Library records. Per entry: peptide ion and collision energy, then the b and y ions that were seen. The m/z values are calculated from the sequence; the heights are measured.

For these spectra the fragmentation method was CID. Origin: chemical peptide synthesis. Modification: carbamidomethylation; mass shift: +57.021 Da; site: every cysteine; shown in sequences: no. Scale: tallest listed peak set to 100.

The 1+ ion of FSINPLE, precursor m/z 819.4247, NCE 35
235.1077	2	b(2)
261.1445	4	y(2)
348.1918	2	b(3)
358.1973	100	y(3)
462.2347	50	b(4)
472.2402	48	y(4)
559.2875	11	b(5)
585.3243	13	y(5)
672.3715	58	b(6)

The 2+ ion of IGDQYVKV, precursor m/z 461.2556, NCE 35
171.1128	13	b(2)
246.1812	78	y(2)
286.1397	20	b(3)
345.2496	18	y(3)
376.2029	6	y(6)^2+
402.7162	16	b(7)^2+
404.7136	3	y(7)^2+
414.1983	13	b(4)
508.3130	21	y(4)
577.2617	12	b(5)
636.3715	20	y(5)
676.3301	100	b(6)
751.3985	43	y(6)
804.4250	29	b(7)
808.4199	81	y(7)

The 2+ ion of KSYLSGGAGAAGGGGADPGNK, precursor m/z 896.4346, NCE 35
318.1772	1	y(3)
379.1976	1	b(3)
415.2299	79	y(4)
492.2816	1	b(4)
530.2569	2	y(5)
579.3137	2	b(5)
636.3351	1	b(6)
658.3155	2	y(7)
764.3937	4	b(8)
772.3584	2	y(9)
821.4152	2	b(9)
823.3819	2	b(20)^2+
829.3799	7	y(10)
832.3871	5	y(20)^2+
963.4894	5	b(11)
971.4541	2	y(12)
1020.5109	2	b(12)
1028.4756	7	y(13)
1099.5127	2	y(14)
1156.5342	3	y(15)
1213.5557	4	y(16)
1262.6124	3	b(16)
1300.5876	5	y(17)
1377.6393	100	b(17)
1413.6718	1	y(18)

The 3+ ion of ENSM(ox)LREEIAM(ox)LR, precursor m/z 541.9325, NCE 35
175.1190	11	y(1)
218.1228	2	y(3)^2+
244.0928	6	b(2)
253.6414	7	y(4)^2+
288.2030	87	y(2)
310.1834	15	y(5)^2+
331.1248	2	b(3)
374.1763	4	b(6)^2+
435.2384	20	y(3)
438.6976	4	b(7)^2+
439.2260	8	y(7)^2+
478.1602	9	b(4)
503.2189	15	b(8)^2+
506.2755	100	y(4)
517.2766	72	y(8)^2+
559.7610	6	b(9)^2+
573.8186	36	y(9)^2+
591.2443	3	b(5)
595.2795	3	b(10)^2+
619.3596	41	y(5)
647.3363	11	y(10)^2+
668.7972	6	b(11)^2+
690.8524	34	y(11)^2+
725.3392	5	b(12)^2+
747.3454	6	b(6)
748.4022	15	y(6)
877.4448	9	y(7)
1005.4306	2	b(8)

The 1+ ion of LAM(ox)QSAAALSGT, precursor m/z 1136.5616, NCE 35
460.2224	3	b(4)
547.2545	2	b(5)
590.3144	1	y(7)
618.2916	7	b(6)
677.3464	1	y(8)
689.3287	16	b(7)
760.3658	44	b(8)
805.4050	2	y(9)
873.4499	100	b(9)
952.4404	4	y(10)
960.4819	49	b(10)
1017.5034	26	b(11)

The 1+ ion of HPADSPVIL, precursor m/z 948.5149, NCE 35
421.1830	11	b(4)
441.3072	10	y(4)
508.2150	12	b(5)
528.3392	4	y(5)
605.2678	2	b(6)
643.3661	1	y(6)
704.3362	17	b(7)
714.4033	15	y(7)
811.4560	44	y(8)
817.4203	100	b(8)

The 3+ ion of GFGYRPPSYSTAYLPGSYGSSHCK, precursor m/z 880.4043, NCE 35
307.1435	1	y(2)
513.2456	1	b(9)^2+
531.2344	4	y(4)
540.2324	22	y(10)^2+
581.2831	3	b(5)
596.7744	6	y(11)^2+
607.2855	2	b(11)^2+
618.2664	2	y(5)
642.8040	18	b(12)^2+
675.2879	6	y(6)
678.3358	3	b(6)
724.3357	23	b(13)^2+
780.8777	56	b(14)^2+
807.8645	2	y(15)^2+
829.4041	2	b(15)^2+
838.3512	4	y(7)
862.4206	6	b(8)
901.4308	1	b(17)^2+
925.3832	4	y(8)
982.4047	8	y(9)
1011.4733	1	b(19)^2+
1025.4839	3	b(9)
1029.9650	1	y(19)^2+
1079.4575	100	y(10)
1098.5052	3	b(21)^2+
1112.5160	2	b(10)
1167.0347	5	b(22)^2+
1192.5415	8	y(11)
1213.5636	2	b(11)
1247.0500	2	b(23)^2+
1284.6007	6	b(12)
1355.6049	5	y(12)
1447.6641	6	b(13)
1560.7482	13	b(14)